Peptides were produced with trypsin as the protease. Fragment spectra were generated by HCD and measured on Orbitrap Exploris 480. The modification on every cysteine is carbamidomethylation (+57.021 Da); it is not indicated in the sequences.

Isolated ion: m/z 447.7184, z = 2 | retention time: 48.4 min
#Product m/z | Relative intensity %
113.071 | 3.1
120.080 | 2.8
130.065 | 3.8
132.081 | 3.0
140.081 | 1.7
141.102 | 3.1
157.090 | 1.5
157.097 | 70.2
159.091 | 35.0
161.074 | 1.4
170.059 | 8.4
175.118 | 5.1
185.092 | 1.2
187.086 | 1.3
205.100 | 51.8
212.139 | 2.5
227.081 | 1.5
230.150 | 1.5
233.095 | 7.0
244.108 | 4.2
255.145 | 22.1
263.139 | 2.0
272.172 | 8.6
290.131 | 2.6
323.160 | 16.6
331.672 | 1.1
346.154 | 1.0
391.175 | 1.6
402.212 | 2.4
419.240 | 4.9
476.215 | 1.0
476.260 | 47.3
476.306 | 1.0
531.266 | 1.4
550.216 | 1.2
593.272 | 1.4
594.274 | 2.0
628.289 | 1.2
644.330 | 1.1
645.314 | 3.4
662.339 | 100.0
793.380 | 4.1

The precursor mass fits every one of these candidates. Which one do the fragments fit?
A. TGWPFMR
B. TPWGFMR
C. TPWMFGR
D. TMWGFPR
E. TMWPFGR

It's D: TMWGFPR. Matching b and y ions: 2 for A, 2 for B, 2 for C, 8 for D and 6 for E.

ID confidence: secure, 99%
Annotated peaks:
120.08,imm(F)
159.09,imm(W)
175.12,y1
205.10,a2
233.10,b2
244.11,internal WG
255.15,y2-NH3
272.17,y2
323.16,y5-NH3 2+
331.67,y5 2+
391.18,a3
402.21,y3-NH3
419.24,y3
476.26,y4
645.31,y5-NH3
662.34,y5
793.38,y6